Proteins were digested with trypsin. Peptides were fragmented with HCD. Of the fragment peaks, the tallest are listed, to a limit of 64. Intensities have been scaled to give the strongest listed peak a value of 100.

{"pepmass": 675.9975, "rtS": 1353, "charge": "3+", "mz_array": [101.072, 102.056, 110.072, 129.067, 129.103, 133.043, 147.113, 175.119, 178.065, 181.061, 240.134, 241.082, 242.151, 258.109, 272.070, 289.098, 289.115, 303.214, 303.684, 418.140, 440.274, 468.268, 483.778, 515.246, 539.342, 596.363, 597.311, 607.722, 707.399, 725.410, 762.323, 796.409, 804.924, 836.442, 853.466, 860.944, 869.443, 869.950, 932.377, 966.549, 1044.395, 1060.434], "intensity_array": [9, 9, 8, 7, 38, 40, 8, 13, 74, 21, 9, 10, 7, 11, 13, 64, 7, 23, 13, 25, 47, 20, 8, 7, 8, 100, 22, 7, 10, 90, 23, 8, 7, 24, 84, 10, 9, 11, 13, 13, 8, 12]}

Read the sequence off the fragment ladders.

The 3+ precursor ion, m/z 675.9975, has neutral mass 2024.971 Da.

y series, C-terminal residue first, counted from water plus a proton (19.018):
y1 147.113: +128.095 = K
y2 303.214: +156.101 = R
y3 440.274: +137.060 = H
y4 539.342: +99.068 = V
y5 596.363: +57.021 = G
y6 725.410: +129.047 = E
y7 853.466: +128.056 = Q
y8 966.549: +113.083 = L/I
The gap from the last y ion to the whole peptide (MH+) is 1059.43, which corresponds to a gap that this step does not resolve

For the b series, read from the N-terminus and start from a proton (1.007):
b2 289.098: +288.091 = a mass that would fit C(+57.02) + Q
b3 418.140: +129.042 = E
b ion 932.377: +514.237 = a gap that this step does not resolve
b ion 1060.434: +128.057 = Q

Partial sequence: <288.091>E<514.237>QLQEGVHRK. Each L may be isoleucine.

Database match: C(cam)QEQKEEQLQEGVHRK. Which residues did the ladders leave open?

Gap 288.091 -> C(cam)Q (288.089)
Gap 514.237 -> QKEE (514.239)
The peptide's calculated mass is 2024.970 Da.

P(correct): 99%
Assigned peaks:
- Q immonium, 101.072
- E immonium, 102.056
- H immonium, 110.072
- y1-18, 129.103
- a1, 133.043
- y1, 147.113
- internal QL, 242.151
- internal QE, 258.109
- b2-17, 272.070
- b2, 289.098
- y2, 303.214
- b3, 418.140
- y3, 440.274
- y8^2+, 483.778
- internal EQKE, 515.246
- y4, 539.342
- y5, 596.363
- y6-18, 707.399
- y6, 725.410
- y13-17^2+, 796.409
- y13^2+, 804.924
- y7-17, 836.442
- y7, 853.466
- y14^2+, 869.443
- y14^2+ isotope, 869.950
- b7, 932.377
- y8, 966.549
- b8, 1060.434